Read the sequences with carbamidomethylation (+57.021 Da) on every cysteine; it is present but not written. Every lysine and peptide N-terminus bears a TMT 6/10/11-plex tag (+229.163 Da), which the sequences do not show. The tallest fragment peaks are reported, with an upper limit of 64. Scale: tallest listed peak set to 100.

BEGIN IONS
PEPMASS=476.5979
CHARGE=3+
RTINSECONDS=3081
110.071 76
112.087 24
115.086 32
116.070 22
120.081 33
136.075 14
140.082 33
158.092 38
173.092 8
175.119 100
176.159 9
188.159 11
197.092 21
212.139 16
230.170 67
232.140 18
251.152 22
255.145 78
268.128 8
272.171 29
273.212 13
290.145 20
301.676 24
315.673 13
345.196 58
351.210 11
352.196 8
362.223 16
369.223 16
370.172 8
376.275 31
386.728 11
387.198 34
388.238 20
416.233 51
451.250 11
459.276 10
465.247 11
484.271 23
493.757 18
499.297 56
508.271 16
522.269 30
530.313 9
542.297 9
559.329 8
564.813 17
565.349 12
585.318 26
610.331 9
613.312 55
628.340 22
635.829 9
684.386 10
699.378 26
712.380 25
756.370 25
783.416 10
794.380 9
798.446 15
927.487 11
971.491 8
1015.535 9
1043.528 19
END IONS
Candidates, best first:
1. DREVAEGGLPR (confident)
Chemical formula: C57[13C]4H103N18[15N]O20 | Precursor mass error: -0.9 ppm | Cleavages seen: 10 of 10 | Source protein: Spindlin interactor and repressor of chromatin-binding protein (SPINDOC, Q9BUA3) | Protein positions: 295-305 | Taxon: Homo sapiens | Measured neutral mass: 1426.772 Da | Order taken from the database: none
Peak annotations: 112.09 = immonium R-NH3, 158.09 = y1-NH3, 175.12 = y1, 230.17 = intact tag, 251.15 = b2 2+, 255.15 = y2-NH3, 272.17 = y2, 315.67 = b3 2+, 345.20 = b1, 465.25 = b6 2+, 484.27 = b2-NH3, 493.76 = b7 2+, 499.30 = y5, 522.27 = b8 2+, 542.30 = y10 2+, 610.33 = y6-H2O, 613.31 = b3-NH3, 628.34 = y6, 699.38 = y7, 712.38 = b4-NH3, 783.42 = b5-NH3, 798.45 = y8, 927.49 = y9, 1015.54 = a8, 1043.53 = b8

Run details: The sample under study is from Homo sapiens. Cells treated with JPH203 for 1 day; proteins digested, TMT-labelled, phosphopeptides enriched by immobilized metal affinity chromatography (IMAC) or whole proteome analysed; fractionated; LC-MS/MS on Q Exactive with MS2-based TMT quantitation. The peptides result from digestion with trypsin. The instrument in this experiment was Q Exactive.